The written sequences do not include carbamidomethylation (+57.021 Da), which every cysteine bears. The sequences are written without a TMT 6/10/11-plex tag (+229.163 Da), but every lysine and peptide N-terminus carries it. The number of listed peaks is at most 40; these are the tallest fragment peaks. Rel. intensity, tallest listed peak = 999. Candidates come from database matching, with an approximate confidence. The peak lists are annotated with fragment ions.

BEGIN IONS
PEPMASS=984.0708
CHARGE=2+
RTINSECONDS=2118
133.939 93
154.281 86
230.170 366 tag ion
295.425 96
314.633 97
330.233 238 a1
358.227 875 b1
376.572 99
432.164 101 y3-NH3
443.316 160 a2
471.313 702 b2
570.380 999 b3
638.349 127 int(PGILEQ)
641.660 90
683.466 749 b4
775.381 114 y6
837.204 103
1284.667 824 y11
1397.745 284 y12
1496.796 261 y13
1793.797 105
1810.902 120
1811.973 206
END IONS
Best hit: QIVLPGILEQVVNCR
How sure: fairly confident, 90%
Could also be: nothing close
Modified residues: only the fixed ones; Calculated mass: 1966.1237 Da; Bonds covered: 5 of 14; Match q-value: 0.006; Precursor neutral mass: 1966.127 Da; Order not fixed by the main ion series: P5-E9, Q10-R15

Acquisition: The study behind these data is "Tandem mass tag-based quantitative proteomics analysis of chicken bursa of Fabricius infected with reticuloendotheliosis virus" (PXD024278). The sample derives from Gallus gallus. Proteolysis: trypsin. Spectra from Q Exactive Plus, fragmentation method HCD.